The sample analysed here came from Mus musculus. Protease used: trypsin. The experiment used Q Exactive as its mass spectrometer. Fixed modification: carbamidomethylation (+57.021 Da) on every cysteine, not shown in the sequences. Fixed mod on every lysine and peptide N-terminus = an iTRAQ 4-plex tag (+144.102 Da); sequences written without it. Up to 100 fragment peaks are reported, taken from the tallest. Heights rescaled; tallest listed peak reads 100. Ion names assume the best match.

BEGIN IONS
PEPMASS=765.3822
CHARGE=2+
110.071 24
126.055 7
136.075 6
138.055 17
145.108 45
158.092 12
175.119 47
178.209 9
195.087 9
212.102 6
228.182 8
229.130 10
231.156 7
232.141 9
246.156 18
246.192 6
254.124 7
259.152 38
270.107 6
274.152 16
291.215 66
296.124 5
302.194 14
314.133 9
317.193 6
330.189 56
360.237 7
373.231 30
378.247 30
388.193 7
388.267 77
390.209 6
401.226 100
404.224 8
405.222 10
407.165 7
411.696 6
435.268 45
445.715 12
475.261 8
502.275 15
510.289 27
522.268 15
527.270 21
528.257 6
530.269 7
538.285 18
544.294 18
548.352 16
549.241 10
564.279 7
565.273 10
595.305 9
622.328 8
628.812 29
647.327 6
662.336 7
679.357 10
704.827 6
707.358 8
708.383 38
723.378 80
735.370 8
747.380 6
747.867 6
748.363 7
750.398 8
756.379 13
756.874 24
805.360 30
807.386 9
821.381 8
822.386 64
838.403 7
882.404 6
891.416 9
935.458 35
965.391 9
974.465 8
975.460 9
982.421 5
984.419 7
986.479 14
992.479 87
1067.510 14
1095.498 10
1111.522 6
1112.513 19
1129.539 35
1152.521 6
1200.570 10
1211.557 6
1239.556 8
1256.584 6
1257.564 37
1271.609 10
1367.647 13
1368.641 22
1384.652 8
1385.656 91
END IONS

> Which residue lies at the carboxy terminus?
Arginine, i.e. R.

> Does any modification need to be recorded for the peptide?
No modification to report.

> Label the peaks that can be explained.
175.119 y1 +R, 246.156 y2 +A, 317.193 y3 +A, 404.224 y4 +S, 475.261 y5 +A, 622.328 y6 +F, 723.378 y7 +T, 838.403 y8 +D, 935.458 y9 +P, 992.479 y10 +G, 1129.539 y11 +H, 565.273 y11++, 1200.570 y12 +A, 1271.609 y13 +A, 259.152 b1 +N, 330.189 b2 +A, 401.226 b3 +A, 538.285 b4 +H, 595.305 b5 +G, 807.386 b7 +PD, 528.257 b9++ +TF, 158.092 y1-NH3, 229.130 y2-NH3, 821.381 y8-NH3, 974.465 y10-H2O, 975.460 y10-NH3, 1111.522 y11-H2O, 1112.513 y11-NH3, 445.715 b8-H2O++, 231.156 a1, 302.194 a2, 373.231 a3, 510.289 a4, 756.379 parent-H2O++, 756.874 parent-NH3++, 195.087 int. HG, 270.107 int. GPD, 296.124 int. PDT-H2O, 314.133 int. PDT, 407.165 int. HGPD, 110.071 imm H, 145.108 intact tag

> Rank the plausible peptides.
NAAHGPDTFASAAR (prob. 0.99)